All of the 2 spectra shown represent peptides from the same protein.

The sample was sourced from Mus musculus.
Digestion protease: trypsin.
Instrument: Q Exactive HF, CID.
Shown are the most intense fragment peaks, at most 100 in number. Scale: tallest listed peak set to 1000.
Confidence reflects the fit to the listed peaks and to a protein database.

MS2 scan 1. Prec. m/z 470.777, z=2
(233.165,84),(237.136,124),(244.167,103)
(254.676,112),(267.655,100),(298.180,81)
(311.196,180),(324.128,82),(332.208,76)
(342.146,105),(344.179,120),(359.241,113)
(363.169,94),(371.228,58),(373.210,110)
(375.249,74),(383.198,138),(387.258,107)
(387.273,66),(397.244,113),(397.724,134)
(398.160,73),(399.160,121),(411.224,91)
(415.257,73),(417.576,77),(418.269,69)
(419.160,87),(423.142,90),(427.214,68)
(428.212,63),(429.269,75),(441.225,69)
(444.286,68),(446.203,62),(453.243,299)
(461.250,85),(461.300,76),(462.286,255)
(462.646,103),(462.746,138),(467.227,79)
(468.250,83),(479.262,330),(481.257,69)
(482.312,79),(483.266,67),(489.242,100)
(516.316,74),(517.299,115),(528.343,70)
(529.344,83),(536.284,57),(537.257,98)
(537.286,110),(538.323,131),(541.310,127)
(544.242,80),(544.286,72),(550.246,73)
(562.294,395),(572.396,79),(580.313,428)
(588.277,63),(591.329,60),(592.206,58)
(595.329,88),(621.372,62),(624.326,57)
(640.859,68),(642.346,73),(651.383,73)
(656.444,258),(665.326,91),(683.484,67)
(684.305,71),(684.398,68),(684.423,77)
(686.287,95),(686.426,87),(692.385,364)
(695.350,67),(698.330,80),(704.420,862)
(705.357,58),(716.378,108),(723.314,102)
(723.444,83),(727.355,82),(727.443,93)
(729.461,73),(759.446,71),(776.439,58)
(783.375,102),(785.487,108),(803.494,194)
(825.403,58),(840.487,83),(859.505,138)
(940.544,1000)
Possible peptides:
- HVIETLTK, very high
Fragment matches:
  940.544 parent
  704.420 y6
  580.313 b5
  562.294 b5-H2O
  479.262 b4
  462.286 y4
  803.494 y7
  397.724 b7 2+
  237.136 b2
  785.487 y7-H2O
  461.250 b4-H2O
  332.208 b3-H2O
  444.286 y4-H2O
  591.329 y5
  776.439 b7-H2O

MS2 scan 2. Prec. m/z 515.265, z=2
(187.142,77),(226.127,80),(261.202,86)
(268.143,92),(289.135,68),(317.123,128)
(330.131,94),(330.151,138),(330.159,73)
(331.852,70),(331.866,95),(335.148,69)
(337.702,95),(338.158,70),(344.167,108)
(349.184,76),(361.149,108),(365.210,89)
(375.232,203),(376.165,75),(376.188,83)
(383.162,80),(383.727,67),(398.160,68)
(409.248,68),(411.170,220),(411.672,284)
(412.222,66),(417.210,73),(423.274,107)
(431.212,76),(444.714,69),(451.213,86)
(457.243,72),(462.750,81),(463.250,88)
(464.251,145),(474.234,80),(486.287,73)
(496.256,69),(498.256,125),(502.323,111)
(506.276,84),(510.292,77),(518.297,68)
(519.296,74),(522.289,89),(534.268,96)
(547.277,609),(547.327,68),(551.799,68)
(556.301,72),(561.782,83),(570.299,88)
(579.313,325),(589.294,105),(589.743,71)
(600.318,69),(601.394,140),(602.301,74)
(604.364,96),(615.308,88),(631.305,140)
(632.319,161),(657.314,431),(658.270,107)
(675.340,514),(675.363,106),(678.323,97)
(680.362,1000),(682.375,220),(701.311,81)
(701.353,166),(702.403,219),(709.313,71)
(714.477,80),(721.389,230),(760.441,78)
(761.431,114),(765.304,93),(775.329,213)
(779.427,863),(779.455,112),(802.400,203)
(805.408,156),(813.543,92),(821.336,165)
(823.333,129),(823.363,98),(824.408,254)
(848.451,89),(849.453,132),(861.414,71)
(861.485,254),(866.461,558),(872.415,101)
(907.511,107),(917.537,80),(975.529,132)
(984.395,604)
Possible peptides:
- YSVTGFLDK, very high
Fragment matches:
  680.362 y6
  779.427 y7
  866.461 y8
  579.313 y5
  522.289 y4
  848.451 y8-H2O
  451.213 b4
  376.188 internal FLD

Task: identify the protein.
Unconventional myosin-Ic (Myo1c, Q9WTI7).

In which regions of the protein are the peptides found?
YSVTGFLDK (553-561), HVIETLTK (998-1005).

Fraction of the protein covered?
Residue count: 17 covered of 1063 total (2%).